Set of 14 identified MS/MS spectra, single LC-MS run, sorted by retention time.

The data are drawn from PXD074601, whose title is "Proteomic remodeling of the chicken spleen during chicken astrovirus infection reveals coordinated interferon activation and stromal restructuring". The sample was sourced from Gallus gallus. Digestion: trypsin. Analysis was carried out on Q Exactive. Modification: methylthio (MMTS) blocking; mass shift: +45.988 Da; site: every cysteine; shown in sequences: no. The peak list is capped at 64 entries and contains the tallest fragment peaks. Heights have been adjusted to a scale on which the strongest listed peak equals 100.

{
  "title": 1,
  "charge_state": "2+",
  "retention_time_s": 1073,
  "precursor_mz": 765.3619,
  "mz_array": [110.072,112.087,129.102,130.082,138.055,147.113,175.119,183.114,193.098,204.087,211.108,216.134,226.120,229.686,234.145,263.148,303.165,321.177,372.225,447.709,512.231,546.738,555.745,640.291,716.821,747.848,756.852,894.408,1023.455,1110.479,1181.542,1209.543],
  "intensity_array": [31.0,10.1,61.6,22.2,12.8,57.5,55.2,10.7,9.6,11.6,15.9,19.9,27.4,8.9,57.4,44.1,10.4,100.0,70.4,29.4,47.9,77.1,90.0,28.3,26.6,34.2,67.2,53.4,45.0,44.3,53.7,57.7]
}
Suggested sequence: RLHENEDESVSSK
Match probability: 99%
Next best: none in contention
Peak identities:
110.072 → imm(H)
112.087 → imm(R-NH3)
129.102 → y(1)-H2O
147.113 → y(1)
216.134 → y(2)-H2O
234.145 → y(2)
303.165 → y(3)-H2O
321.177 → y(3)
447.709 → b(7)(2+)
512.231 → b(8)(2+)
546.738 → b(9)-H2O(2+)
555.745 → b(9)(2+)
640.291 → b(11)-NH3(2+)
756.852 → precursor-NH3(2+)
894.408 → b(7)
1023.455 → b(8)
1110.479 → b(9)
1209.543 → b(10)

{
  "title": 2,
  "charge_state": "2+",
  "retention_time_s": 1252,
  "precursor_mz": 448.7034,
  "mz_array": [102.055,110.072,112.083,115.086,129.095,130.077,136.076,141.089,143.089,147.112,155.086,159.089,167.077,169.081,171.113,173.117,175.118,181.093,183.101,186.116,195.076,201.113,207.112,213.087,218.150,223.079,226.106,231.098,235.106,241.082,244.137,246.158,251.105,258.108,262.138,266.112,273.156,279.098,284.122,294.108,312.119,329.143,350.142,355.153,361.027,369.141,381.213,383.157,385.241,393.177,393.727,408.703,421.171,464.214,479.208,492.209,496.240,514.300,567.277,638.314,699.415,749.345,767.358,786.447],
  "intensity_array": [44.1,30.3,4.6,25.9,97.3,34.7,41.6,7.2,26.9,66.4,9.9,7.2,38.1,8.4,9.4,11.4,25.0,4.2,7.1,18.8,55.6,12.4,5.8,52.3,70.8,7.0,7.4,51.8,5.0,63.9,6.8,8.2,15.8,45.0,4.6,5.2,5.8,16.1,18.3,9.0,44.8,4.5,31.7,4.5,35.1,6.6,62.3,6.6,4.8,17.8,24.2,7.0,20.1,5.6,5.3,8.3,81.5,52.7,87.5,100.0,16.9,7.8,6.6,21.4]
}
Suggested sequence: EEAADYAK
Match probability: 99%
Next best: none in contention
Peak identities:
102.055 → a(1)
136.076 → imm(Y)
147.112 → y(1)
207.112 → internal-YA-CO
218.150 → y(2)
231.098 → a(2)
235.106 → internal-YA
241.082 → b(2)-H2O
251.105 → internal-DY-CO
258.108 → internal-AAD
279.098 → internal-DY
312.119 → b(3)-H2O
381.213 → y(3)
383.157 → b(4)-H2O
421.171 → internal-AADY
479.208 → y(4)-NH3
496.240 → y(4)
567.277 → y(5)
638.314 → y(6)
749.345 → y(7)-H2O
767.358 → y(7)

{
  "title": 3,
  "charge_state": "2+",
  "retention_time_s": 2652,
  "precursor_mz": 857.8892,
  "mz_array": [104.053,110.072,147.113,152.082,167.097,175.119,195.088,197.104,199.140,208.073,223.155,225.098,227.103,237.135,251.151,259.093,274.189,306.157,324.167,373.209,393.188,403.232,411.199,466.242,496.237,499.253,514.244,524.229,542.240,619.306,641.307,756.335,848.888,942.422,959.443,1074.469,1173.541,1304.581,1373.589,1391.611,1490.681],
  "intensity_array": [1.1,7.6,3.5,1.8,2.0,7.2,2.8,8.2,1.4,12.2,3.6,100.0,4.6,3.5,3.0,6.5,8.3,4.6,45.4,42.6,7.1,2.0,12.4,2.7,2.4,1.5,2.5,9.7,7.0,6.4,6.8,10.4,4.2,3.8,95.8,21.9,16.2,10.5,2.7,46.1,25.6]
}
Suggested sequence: SHVSMVDPNESEEVR
Match probability: 99%
Next best: none in contention
Peak identities:
104.053 → imm(M)
110.072 → imm(H)
175.119 → y(1)
197.104 → a(2)
225.098 → b(2)
237.135 → internal-HV
259.093 → internal-EE
274.189 → y(2)
306.157 → b(3)-H2O
324.167 → b(3)
393.188 → b(4)-H2O
403.232 → y(3)
411.199 → b(4)
514.244 → a(5)
524.229 → b(5)-H2O
542.240 → b(5)
619.306 → y(5)
641.307 → b(6)
756.335 → b(7)
848.888 → precursor-H2O(2+)
942.422 → y(8)-NH3
959.443 → y(8)
1074.469 → y(9)
1173.541 → y(10)
1304.581 → y(11)
1373.589 → y(12)-H2O
1391.611 → y(12)
1490.681 → y(13)

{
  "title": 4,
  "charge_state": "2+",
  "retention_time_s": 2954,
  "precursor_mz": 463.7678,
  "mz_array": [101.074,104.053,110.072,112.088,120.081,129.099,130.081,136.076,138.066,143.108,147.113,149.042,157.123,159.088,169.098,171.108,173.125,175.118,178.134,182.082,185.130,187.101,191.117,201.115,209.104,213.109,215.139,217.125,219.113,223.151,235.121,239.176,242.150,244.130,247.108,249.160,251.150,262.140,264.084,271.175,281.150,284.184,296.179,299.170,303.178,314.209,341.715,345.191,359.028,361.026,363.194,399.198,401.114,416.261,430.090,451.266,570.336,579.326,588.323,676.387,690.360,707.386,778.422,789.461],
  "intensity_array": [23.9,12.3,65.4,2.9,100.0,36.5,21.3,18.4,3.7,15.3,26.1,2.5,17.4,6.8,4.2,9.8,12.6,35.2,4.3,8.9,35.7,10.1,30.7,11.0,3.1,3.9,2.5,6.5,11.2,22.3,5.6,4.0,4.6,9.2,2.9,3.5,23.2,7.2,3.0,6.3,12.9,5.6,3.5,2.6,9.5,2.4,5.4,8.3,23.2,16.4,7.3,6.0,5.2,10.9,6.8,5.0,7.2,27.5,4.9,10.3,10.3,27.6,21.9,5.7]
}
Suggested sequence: HLLSLTDK
Match probability: 99%
Next best: none in contention
Peak identities:
110.072 → imm(H)
147.113 → y(1)
244.130 → y(2)-H2O
251.150 → b(2)
262.140 → y(2)
314.209 → internal-LLS
451.266 → b(4)
676.387 → y(6)

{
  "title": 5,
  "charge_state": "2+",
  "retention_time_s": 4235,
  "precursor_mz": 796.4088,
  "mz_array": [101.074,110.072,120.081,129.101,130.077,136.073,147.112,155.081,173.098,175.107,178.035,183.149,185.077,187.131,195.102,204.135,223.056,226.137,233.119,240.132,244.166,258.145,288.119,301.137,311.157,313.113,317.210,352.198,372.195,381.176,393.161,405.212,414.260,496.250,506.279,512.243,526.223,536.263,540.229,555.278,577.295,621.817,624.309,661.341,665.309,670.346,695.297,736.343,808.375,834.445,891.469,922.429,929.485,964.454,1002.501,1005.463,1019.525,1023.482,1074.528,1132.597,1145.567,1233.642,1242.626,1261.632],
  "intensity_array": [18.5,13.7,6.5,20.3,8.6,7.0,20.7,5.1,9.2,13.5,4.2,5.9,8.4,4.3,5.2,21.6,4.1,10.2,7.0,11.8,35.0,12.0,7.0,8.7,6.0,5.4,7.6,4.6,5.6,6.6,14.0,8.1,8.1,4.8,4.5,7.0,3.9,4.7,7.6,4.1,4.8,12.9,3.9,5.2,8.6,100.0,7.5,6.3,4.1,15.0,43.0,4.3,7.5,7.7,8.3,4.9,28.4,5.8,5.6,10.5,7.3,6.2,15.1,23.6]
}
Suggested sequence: ATADTLQGPIQSAYR
Match probability: 99%
Next best: none in contention
Peak identities:
136.073 → imm(Y)
155.081 → b(2)-H2O
496.250 → y(4)
555.278 → b(6)-H2O
624.309 → y(5)
834.445 → y(7)
891.469 → y(8)
1002.501 → y(9)-NH3
1019.525 → y(9)

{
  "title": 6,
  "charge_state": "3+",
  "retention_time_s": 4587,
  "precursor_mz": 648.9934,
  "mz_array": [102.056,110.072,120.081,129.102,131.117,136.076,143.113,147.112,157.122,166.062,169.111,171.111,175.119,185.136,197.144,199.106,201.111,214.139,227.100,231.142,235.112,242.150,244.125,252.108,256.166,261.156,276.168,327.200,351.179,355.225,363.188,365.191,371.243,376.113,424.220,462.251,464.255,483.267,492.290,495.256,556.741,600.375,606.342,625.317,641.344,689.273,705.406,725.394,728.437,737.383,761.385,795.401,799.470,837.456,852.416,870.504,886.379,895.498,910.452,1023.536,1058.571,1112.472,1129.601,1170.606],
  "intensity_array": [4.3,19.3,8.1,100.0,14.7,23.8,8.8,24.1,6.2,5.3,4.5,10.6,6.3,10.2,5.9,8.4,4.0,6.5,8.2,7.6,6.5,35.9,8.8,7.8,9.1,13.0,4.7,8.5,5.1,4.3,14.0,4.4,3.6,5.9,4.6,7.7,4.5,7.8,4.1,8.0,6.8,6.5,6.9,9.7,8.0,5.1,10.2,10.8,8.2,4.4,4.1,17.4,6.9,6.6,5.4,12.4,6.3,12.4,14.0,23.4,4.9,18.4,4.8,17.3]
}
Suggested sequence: LQIHNVKPECLEAYNK
Match probability: 99%
Next best: none in contention
Peak identities:
102.056 → imm(E)
110.072 → imm(H)
129.102 → y(1)-H2O
136.076 → imm(Y)
147.112 → y(1)
242.150 → b(2)
261.156 → y(2)
351.179 → internal-HNV
365.191 → internal-IHN
424.220 → y(3)
492.290 → b(4)
495.256 → y(4)
556.741 → y(9)(2+)
606.342 → b(5)
705.406 → b(6)
737.383 → y(6)
761.385 → b(13)(2+)
852.416 → y(14)(2+)
886.379 → y(7)
1112.472 → y(9)
Looks chimeric with: KFLDGIYVSEK/2 at m/z 649.85, with y(3) 363.188, y(5) 625.317, b(7) 837.456, y(8) 910.452, y(9) 1023.536, y(10) 1170.606

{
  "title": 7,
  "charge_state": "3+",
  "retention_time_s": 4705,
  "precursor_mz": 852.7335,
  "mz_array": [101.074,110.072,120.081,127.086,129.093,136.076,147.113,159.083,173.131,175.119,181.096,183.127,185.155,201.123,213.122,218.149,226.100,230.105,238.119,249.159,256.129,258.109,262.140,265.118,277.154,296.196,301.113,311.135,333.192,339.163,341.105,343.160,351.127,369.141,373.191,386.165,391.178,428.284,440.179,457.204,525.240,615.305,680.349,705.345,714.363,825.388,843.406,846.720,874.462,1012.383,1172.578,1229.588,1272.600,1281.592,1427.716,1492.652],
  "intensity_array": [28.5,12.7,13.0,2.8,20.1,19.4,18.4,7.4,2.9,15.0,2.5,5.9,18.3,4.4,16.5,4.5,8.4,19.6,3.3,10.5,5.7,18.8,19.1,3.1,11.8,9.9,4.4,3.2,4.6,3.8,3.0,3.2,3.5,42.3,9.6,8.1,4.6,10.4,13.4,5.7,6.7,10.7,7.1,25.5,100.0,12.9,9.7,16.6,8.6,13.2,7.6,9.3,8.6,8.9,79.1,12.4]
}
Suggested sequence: QEQASEDNAGVPTGPHLSLAYEDK
Match probability: 90%
Next best: none in contention
Peak identities:
110.072 → imm(H)
136.076 → imm(Y)
147.113 → y(1)
201.123 → internal-LS
238.119 → internal-PTG-H2O
256.129 → internal-PTG
258.109 → b(2)
262.140 → y(2)
301.113 → internal-DNA
369.141 → b(3)-NH3
386.165 → b(3)
391.178 → y(3)
440.179 → b(4)-NH3
457.204 → b(4)
615.305 → y(11)(2+)
714.363 → y(13)(2+)
825.388 → y(7)
846.720 → precursor-H2O(3+)
1012.383 → b(10)-H2O
1172.578 → y(10)
1427.716 → y(13)

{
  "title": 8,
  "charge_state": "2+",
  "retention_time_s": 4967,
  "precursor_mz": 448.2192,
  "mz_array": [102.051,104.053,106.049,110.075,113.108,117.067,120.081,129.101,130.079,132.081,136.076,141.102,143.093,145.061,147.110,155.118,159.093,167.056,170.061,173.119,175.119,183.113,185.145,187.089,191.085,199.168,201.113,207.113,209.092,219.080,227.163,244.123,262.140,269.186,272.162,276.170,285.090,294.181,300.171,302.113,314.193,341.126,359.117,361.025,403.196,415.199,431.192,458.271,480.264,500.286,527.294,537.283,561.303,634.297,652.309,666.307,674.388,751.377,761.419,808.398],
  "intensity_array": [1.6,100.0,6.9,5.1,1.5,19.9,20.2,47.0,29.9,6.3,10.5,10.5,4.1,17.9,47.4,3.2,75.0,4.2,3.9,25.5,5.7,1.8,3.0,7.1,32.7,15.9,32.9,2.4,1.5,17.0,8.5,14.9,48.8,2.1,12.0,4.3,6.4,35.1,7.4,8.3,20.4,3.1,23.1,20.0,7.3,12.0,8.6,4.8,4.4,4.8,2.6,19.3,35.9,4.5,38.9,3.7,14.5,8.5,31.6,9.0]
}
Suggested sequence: SGVDGWFK
Match probability: 99%
Next best: none in contention
Peak identities:
117.067 → a(2)
120.081 → imm(F)
129.101 → y(1)-H2O
145.061 → b(2)
159.093 → imm(W)
276.170 → y(2)-H2O
294.181 → y(2)
480.264 → y(3)
537.283 → y(4)
634.297 → y(5)-H2O
652.309 → y(5)
751.377 → y(6)
808.398 → y(7)

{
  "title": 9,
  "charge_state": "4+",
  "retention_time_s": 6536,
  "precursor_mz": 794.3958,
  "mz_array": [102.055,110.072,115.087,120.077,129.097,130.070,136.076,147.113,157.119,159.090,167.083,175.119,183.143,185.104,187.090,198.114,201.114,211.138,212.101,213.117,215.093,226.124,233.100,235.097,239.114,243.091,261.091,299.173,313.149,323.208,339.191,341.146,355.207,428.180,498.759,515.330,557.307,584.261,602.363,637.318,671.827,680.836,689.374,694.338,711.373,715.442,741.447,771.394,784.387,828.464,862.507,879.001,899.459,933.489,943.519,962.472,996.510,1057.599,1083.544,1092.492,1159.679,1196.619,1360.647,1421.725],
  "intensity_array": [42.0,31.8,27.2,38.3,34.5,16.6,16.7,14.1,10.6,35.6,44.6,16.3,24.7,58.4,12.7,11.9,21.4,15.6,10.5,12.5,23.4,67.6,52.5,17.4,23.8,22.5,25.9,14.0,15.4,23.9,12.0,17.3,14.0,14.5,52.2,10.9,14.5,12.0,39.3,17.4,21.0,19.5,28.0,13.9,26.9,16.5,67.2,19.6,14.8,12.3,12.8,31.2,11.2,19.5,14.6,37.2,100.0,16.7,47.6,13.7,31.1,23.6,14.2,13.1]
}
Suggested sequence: EEKDKDDQDWETSSPPKPTVFISGVIAR
Match probability: 90%
Next best: none in contention
Peak identities:
102.055 → a(1)
159.090 → imm(W)
175.119 → y(1)
323.208 → internal-PPK
515.330 → y(5)
602.363 → y(6)
715.442 → y(7)
741.447 → y(14)(2+)
828.464 → y(16)(2+)
862.507 → y(8)
879.001 → y(17)(2+)
943.519 → y(18)(2+)
1159.679 → y(11)
Looks chimeric with: EMEPLGWIHTQPNESPQLSPQDVTTHAK/4 at m/z 793.38, with y(1) 147.113, b(2) 261.091, y(3) 355.207, y(7) 771.394, y(8) 899.459, y(9) 996.510, y(10) 1083.544, y(11) 1196.619

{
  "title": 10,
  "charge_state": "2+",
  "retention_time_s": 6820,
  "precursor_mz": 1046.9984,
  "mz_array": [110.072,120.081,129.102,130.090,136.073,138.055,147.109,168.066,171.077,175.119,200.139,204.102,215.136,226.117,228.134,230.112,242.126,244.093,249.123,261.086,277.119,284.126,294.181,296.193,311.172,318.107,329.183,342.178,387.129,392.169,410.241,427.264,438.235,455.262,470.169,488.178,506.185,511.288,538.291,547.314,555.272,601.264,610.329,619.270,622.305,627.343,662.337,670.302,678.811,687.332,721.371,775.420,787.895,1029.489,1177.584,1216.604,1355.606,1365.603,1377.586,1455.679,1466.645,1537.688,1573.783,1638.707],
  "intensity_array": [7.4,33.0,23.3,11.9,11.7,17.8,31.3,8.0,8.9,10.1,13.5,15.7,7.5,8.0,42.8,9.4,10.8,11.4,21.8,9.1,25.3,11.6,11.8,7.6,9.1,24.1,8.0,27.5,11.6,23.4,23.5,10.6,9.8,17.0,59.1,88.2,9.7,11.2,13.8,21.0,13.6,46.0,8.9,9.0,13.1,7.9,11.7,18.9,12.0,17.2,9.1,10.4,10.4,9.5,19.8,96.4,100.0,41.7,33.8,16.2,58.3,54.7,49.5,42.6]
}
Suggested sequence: GGINLTATCPQSELDAETVK
Match probability: 99%
Next best: none in contention
Peak identities:
129.102 → y(1)-H2O
200.139 → a(3)
228.134 → b(3)
311.172 → internal-NLT-H2O
329.183 → internal-NLT
342.178 → b(4)
427.264 → a(5)
438.235 → b(5)-NH3
455.262 → b(5)
538.291 → b(6)-H2O
547.314 → y(5)
627.343 → b(7)
662.337 → y(6)
670.302 → internal-PQSELD
775.420 → y(7)
1216.604 → y(11)
1365.603 → y(12)
1466.645 → y(13)
1537.688 → y(14)

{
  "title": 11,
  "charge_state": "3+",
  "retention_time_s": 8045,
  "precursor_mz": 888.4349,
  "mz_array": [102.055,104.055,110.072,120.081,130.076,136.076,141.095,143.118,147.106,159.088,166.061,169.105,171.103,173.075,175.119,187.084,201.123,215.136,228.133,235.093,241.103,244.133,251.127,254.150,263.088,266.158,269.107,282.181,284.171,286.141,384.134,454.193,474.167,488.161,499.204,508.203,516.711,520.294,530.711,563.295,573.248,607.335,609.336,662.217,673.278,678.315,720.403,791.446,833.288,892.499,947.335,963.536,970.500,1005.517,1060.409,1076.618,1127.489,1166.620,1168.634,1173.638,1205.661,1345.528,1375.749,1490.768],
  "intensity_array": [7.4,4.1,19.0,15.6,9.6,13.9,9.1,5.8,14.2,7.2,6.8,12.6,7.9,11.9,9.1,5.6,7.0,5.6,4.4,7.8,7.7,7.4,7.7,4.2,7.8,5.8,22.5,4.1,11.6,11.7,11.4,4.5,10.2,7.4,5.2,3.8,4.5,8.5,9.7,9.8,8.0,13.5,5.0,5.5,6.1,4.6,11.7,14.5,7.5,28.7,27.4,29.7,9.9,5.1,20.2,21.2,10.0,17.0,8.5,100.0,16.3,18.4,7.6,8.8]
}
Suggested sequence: MHDYDGNNLLDGLELATAISHVHK
Match probability: 99%
Next best: none in contention
Peak identities:
102.055 → imm(E)
104.055 → imm(M)
110.072 → imm(H)
136.076 → imm(Y)
201.123 → internal-IS
228.133 → internal-NL
269.107 → b(2)
284.171 → y(2)
286.141 → internal-LDG
384.134 → b(3)
474.167 → b(8)(2+)
520.294 → y(4)
530.711 → b(9)(2+)
607.335 → y(5)
662.217 → b(5)
673.278 → b(12)(2+)
720.403 → y(6)
791.446 → y(7)
833.288 → b(7)
892.499 → y(8)
947.335 → b(8)
963.536 → y(9)
1060.409 → b(9)
1076.618 → y(10)
1205.661 → y(11)
1345.528 → b(12)
1375.749 → y(13)
1490.768 → y(14)

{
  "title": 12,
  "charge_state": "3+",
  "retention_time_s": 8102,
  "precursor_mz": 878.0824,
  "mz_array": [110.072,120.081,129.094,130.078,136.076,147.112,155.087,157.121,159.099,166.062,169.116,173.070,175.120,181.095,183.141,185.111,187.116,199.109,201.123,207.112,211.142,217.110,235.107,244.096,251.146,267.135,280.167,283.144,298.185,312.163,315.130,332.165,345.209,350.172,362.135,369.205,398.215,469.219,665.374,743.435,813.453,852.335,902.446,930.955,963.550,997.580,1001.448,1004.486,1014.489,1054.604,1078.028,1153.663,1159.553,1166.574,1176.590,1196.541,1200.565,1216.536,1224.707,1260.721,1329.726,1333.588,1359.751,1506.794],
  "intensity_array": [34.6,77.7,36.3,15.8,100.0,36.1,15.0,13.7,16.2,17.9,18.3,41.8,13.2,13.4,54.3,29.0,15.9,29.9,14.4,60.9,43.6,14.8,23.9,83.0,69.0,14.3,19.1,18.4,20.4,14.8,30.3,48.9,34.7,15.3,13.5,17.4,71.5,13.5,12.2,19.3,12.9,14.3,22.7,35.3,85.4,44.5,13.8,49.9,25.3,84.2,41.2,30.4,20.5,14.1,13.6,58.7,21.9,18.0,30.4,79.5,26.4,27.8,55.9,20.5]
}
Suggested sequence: DGAAYFFGPIFIHPEETEHEPTK
Match probability: 90%
Next best: none in contention
Peak identities:
110.072 → imm(H)
120.081 → imm(F)
136.076 → imm(Y)
147.112 → y(1)
244.096 → b(3)
315.130 → b(4)
345.209 → y(3)
398.215 → internal-FIH
902.446 → y(15)(2+)
930.955 → y(16)(2+)
1004.486 → y(17)(2+)
1078.028 → y(18)(2+)
1159.553 → y(19)(2+)
1196.541 → y(10)
1333.588 → y(11)

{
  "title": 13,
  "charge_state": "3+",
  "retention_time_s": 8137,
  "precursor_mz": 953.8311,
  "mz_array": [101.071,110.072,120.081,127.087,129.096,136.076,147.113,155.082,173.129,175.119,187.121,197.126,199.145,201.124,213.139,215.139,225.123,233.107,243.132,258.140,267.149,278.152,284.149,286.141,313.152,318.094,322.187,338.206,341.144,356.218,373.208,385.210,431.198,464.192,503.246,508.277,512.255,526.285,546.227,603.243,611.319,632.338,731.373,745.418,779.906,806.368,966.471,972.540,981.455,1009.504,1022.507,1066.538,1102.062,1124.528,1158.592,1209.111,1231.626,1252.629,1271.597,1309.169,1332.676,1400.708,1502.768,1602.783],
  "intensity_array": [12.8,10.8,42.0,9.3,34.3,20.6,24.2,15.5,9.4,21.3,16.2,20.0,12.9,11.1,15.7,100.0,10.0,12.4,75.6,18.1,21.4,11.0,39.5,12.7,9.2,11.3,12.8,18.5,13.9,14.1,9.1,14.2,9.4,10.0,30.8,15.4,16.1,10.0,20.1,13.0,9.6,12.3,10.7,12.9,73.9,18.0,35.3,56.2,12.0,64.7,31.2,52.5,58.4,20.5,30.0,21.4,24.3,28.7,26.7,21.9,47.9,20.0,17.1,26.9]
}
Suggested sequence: EILSTLASLTEVSDGNEKPTLNSEALK
Match probability: 90%
Next best: none in contention
Peak identities:
147.113 → y(1)
215.139 → a(2)
225.123 → b(2)-H2O
243.132 → b(2)
338.206 → b(3)-H2O
356.218 → b(3)
373.208 → internal-STLA
526.285 → b(5)-H2O
966.471 → y(18)(2+)
972.540 → y(9)
1066.538 → y(20)(2+)
1102.062 → y(21)(2+)
1158.592 → y(22)(2+)
1209.111 → y(23)(2+)
1252.629 → y(24)(2+)
1309.169 → y(25)(2+)
1400.708 → y(13)
1602.783 → y(15)

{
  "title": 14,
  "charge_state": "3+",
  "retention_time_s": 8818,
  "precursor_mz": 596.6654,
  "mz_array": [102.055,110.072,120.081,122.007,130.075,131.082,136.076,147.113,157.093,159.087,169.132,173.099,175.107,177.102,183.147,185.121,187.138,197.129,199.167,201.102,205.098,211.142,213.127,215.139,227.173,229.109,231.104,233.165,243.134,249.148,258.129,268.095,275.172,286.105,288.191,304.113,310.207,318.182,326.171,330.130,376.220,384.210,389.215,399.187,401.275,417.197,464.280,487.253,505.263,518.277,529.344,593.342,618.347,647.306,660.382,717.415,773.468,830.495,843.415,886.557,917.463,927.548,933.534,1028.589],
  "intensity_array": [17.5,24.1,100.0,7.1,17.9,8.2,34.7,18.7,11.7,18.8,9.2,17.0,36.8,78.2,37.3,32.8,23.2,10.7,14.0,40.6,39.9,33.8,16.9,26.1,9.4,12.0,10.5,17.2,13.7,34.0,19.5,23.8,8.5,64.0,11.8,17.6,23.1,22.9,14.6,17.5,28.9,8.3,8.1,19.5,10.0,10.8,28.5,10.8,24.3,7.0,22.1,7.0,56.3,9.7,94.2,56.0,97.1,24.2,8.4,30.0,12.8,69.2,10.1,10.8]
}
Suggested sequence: GFLAEELTPLVLETQK
Match probability: 99%
Next best: none in contention
Peak identities:
102.055 → imm(E)
120.081 → imm(F)
147.113 → y(1)
177.102 → a(2)
205.098 → b(2)
275.172 → y(2)
318.182 → b(3)
330.130 → internal-AEE
376.220 → y(3)
389.215 → b(4)
464.280 → y(8)(2+)
487.253 → y(4)-H2O
505.263 → y(4)
618.347 → y(5)
647.306 → b(6)
717.415 → y(6)
830.495 → y(7)
927.548 → y(8)